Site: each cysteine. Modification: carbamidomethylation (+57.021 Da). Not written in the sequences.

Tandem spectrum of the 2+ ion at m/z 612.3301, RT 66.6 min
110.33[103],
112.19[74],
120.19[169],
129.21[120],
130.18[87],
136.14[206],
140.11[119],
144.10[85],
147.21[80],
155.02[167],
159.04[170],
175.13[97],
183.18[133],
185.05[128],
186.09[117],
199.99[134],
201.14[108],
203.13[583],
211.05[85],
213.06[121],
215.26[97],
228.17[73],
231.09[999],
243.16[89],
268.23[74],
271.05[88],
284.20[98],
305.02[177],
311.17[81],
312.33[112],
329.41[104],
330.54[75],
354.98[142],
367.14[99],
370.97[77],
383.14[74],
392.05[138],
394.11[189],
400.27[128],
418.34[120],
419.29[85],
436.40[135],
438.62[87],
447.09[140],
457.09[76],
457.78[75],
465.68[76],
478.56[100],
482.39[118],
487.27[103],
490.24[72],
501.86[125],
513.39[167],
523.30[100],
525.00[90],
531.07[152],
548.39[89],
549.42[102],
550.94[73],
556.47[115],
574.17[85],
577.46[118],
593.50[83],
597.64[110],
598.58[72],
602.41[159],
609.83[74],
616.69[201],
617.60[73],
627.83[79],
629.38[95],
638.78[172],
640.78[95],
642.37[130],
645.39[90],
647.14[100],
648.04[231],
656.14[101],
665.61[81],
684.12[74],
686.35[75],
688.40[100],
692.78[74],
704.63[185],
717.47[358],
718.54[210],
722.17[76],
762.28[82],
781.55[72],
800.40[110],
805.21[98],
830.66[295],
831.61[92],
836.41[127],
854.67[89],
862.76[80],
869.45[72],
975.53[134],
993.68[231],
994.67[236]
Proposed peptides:
* TEYLDAIISAK (confidence 99%)
PTMs: none
Formula: C55H90N12O19
Monoisotopic mass: 1222.6445 Da
Share of listed intensity explained: 31%
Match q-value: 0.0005
Source protein: Gamma-glutamyl phosphate reductase (proA, A9W6Q2)
Residues: 326-336
Protein's organism: Methylorubrum extorquens
Neutral mass: 1222.646 Da
Residues the ladder does not order: T1-E2, A6-I7, S9-A10
Explained peaks:
147.21	y1+
305.02	y3+
418.34	y4+
602.41	y6+
717.47	y7+
830.66	y8+
993.68	y9+
231.09	b2+
394.11	b3+
400.27	y4-H2O+
213.06	b2-H2O+
490.24	b4-NH3+
203.13	a2+
136.14	immonium Y
718.54	y7+ M+1
831.61	y8+ M+1

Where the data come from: Source species: Methylorubrum extorquens PA1. Sample conditions: strain: PA1; material: bacterial cells. The proteins had been digested by trypsin. The peptide ions were fragmented by HCD; the mass spectrometer was Orbitrap Fusion. Fragment tolerance: 0.5 m/z.